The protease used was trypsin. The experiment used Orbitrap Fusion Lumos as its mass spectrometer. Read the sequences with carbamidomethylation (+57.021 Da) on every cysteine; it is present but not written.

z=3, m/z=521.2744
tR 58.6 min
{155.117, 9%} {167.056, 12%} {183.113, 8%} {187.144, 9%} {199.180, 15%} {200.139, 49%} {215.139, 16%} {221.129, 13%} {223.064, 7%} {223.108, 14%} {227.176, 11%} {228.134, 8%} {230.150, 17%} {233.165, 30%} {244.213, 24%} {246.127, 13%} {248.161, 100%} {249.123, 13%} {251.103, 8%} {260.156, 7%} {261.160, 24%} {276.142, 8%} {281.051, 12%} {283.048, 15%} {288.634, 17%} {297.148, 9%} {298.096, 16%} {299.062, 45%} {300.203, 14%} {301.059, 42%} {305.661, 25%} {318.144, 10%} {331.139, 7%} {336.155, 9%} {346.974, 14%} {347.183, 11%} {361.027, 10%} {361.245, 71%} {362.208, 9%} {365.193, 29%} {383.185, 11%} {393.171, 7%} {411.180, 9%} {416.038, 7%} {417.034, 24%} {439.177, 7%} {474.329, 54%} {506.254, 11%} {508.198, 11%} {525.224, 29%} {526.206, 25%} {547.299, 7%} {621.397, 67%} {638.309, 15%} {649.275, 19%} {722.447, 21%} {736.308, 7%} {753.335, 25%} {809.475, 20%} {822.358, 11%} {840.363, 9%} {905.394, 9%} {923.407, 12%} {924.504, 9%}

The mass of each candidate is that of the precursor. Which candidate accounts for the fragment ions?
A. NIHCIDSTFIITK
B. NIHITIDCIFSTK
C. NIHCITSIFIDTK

Which one? A, NIHCIDSTFIITK. The b and y ions that match come to 13 for A, 3 for B and 6 for C.

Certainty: 0.99
Ion assignments:
187.144 → int. IT-CO
199.180 → int. II-CO
200.139 → a2
215.139 → int. IT
221.129 → int. TF-CO
227.176 → int. II
228.134 → b2
230.150 → y2-H2O
233.165 → int. FI-CO
248.161 → y2
249.123 → int. TF
261.160 → int. FI
298.096 → int. HC
318.144 → int. STF-H2O
336.155 → int. STF
347.183 → b3-H2O
361.245 → y3
362.208 → int. TFI
365.193 → b3
411.180 → int. IHC
474.329 → y4
508.198 → b4-NH3
525.224 → b4
526.206 → int. HCID
621.397 → y5
638.309 → b5
722.447 → y6
736.308 → b6-NH3
753.335 → b6
809.475 → y7
822.358 → b7-H2O
840.363 → b7
923.407 → b8-H2O
924.504 → y8